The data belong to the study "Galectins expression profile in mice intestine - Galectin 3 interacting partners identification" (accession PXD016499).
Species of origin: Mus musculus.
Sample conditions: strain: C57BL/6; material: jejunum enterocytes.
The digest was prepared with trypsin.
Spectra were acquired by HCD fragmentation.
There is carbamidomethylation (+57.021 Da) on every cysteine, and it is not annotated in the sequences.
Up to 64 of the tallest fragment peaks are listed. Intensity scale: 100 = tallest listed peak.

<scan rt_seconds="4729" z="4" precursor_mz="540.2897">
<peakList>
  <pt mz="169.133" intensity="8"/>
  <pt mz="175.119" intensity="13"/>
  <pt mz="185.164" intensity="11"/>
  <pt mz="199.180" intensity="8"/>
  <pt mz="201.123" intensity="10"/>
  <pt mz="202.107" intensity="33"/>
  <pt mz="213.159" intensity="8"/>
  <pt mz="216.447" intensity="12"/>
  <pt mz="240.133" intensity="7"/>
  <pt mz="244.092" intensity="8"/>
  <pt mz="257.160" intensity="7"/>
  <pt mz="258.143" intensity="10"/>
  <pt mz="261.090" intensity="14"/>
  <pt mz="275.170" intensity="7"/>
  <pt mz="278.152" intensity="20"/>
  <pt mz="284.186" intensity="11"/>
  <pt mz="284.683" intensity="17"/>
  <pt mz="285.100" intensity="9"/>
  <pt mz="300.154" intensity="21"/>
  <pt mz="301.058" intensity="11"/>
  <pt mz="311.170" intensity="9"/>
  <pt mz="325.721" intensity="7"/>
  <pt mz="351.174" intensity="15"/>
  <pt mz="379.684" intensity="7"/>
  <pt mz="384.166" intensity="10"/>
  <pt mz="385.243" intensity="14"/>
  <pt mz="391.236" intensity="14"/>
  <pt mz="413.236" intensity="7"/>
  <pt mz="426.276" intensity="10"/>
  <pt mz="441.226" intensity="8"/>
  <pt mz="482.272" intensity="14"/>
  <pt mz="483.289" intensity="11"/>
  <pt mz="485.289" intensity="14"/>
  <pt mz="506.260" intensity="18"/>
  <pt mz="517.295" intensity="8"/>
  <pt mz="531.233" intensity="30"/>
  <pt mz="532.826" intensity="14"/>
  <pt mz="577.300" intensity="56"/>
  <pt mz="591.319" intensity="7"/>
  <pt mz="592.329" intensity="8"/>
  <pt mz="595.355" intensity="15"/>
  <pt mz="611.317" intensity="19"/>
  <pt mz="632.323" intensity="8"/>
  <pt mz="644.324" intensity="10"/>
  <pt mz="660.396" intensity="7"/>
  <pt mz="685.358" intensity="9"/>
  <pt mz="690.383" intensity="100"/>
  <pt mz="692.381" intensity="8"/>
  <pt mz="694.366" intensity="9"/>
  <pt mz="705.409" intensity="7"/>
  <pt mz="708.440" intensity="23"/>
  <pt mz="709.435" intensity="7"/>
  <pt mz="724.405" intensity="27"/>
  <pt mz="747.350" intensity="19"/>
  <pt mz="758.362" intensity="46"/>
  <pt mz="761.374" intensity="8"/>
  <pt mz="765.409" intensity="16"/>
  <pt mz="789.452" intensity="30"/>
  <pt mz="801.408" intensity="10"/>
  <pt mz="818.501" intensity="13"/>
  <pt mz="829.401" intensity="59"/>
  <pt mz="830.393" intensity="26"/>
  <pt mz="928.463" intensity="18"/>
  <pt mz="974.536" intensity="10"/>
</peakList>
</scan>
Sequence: RLPDLIKEVLSM[Oxidation]DDEIQK
ID confidence: 0.90
Modifications: oxidation on M12
Calculated mass: 2157.1351 Da
Explained intensity: 17%
Species: Mus musculus
Stretches of unproven order: R1-D4, K7-E8, L10-M12, E15-I16, Q17-K18
Fragment assignments: {"175.119": "b3-18^2", "257.160": "y2-18", "258.143": "y2-17", "275.170": "y2", "482.272": "b4", "483.289": "b8^2", "517.295": "y4", "532.826": "b9^2", "595.355": "b5", "632.323": "y5", "708.440": "b6", "747.350": "y6", "830.393": "y7-64"}
Another precursor seems to contribute: HM[Oxidation]VFLGGAVLADIMK (3+, m/z 539.96): y2 278.152, b2 285.100, y3 391.236, y4 506.260, b4 531.233, y5 577.300, b5 644.324, y6 690.383, b7 758.362, y7 789.452, b8 829.401, b9 928.463, y10 974.536